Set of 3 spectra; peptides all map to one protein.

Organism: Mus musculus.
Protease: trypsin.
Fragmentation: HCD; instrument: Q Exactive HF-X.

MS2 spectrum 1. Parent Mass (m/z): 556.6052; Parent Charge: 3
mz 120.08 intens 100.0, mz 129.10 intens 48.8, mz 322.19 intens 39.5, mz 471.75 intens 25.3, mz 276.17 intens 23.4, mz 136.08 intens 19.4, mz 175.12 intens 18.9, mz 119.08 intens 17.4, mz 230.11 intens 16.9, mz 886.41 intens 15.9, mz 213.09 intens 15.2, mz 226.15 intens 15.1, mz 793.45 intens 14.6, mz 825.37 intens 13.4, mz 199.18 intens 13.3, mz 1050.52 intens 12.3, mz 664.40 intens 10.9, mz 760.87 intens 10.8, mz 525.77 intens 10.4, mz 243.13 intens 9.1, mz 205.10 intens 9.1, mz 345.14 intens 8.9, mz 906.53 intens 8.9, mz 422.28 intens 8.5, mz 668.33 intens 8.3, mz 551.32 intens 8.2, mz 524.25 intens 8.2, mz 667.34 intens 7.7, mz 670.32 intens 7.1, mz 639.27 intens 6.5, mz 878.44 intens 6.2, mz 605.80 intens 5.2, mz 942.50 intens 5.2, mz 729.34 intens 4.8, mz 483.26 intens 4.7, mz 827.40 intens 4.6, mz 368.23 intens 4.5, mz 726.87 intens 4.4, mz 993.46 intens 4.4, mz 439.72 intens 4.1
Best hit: FGQGDLPKSVDSDFR
ID confidence: very strong, 99%
Peak annotations:
120.08	immonium F
175.12	y1
205.10	b2
226.15	internal PK
322.19	y2
524.25	y4
525.77	y9++
668.33	y12++
760.87	y14++
825.37	y7
1050.52	y9
Probable second peptide in the scan: TQDPAKAPNSPDVLEIEFKK, charge 4, m/z 557.55; its peaks: b2 230.11, b3 345.14, y3 422.28, y4 551.32, y5 664.40, y6 793.45, y7 906.53

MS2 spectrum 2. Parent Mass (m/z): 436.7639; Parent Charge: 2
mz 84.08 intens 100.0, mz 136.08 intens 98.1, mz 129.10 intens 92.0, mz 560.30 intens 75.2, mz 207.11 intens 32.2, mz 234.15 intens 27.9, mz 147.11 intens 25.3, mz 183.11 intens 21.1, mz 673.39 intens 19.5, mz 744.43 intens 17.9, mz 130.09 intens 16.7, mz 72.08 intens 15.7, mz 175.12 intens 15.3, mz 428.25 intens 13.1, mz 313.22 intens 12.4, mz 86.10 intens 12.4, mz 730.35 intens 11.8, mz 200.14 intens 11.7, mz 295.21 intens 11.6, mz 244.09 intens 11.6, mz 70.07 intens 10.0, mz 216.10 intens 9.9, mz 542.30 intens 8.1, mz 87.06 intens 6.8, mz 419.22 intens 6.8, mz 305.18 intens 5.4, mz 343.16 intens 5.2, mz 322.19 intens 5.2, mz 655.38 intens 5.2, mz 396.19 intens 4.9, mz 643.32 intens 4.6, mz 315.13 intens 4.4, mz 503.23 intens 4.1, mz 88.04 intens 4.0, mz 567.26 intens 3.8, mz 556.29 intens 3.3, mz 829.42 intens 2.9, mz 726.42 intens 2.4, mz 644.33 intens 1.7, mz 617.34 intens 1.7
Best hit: KALPGTSAK
ID confidence: very strong, 99%
Peak annotations:
70.07	immonium P
84.08	immonium K-NH3
86.10	immonium L/I
129.10	y1-H2O
130.09	y1-NH3
147.11	y1
183.11	b2-NH3
200.14	b2
295.21	b3-H2O
305.18	y3
313.22	b3
343.16	internal PGTS
428.25	prec-NH3++
542.30	y6-H2O
560.30	y6
655.38	b7
673.39	y7
726.42	b8
744.43	y8
Probable second peptide in the scan: YANEVSSHGGASK, charge 3, m/z 436.21; its peaks: y2 234.15, y5 419.22, y6 556.29, y7 643.32, y8 730.35, y9 829.42

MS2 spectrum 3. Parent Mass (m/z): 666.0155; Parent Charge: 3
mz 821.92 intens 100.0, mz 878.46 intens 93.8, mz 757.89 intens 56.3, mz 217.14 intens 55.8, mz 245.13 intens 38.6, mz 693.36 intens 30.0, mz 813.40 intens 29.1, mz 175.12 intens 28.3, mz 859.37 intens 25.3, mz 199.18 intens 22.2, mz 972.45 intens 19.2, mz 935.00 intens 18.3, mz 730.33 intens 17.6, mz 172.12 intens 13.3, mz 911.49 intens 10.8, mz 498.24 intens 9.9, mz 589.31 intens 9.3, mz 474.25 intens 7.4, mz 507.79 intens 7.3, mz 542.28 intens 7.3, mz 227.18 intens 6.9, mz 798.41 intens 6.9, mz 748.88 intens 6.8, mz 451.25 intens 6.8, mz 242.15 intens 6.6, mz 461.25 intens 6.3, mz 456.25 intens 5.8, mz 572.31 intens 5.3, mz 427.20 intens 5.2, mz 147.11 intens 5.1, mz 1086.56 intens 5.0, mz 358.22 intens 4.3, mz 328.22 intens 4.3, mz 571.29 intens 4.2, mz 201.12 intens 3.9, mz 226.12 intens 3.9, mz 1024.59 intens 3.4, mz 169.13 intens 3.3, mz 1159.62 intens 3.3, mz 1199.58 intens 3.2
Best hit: LIKGEAGQNLLETMAHDR
ID confidence: very strong, 99%
Peak annotations:
169.13	b3-H2O++
175.12	y1
199.18	a2
227.18	b2
427.20	y3
456.25	b9++
498.24	y4
730.33	y6
859.37	y7
911.49	b9
972.45	y8
1024.59	b10
1199.58	y10

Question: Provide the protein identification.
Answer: E3 SUMO-protein ligase RanBP2 (Ranbp2, Q9ERU9).